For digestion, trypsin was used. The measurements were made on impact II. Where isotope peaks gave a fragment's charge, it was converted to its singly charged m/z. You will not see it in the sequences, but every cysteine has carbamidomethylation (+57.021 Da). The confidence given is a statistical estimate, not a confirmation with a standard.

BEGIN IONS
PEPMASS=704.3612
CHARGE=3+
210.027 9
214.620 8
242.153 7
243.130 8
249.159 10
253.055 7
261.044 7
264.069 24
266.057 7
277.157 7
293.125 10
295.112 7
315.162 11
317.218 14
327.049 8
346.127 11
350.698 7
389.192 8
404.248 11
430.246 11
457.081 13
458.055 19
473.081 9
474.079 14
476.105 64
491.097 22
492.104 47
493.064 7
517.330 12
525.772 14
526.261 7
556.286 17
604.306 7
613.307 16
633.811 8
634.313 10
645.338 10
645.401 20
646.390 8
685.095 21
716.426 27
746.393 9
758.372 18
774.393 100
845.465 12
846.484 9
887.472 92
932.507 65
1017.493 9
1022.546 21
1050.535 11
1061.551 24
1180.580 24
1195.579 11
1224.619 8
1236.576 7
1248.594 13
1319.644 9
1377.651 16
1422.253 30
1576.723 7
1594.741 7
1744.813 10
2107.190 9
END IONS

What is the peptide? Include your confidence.
1. NKGQQFALYESEAQLSVAK | 0.99

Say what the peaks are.
317.218	y3
404.248	y4
517.330	y5
645.401	y6
716.426	y7
845.465	y8
932.507	y9
1061.551	y10
1224.619	y11
214.620	b4++
556.286	b5
774.393	b7
887.472	b8
1050.535	b9
525.772	b9++
633.811	b11++
1594.741	b14
604.306	y11-NH3++
1248.594	b11-H2O
1377.651	b12-H2O
1576.723	b14-H2O
746.393	a7
1022.546	a9
346.127	ESE internal
634.313	b11++ iso1

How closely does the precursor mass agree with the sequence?
The mass error is -3.6 ppm, as the calculated m/z is 704.3638.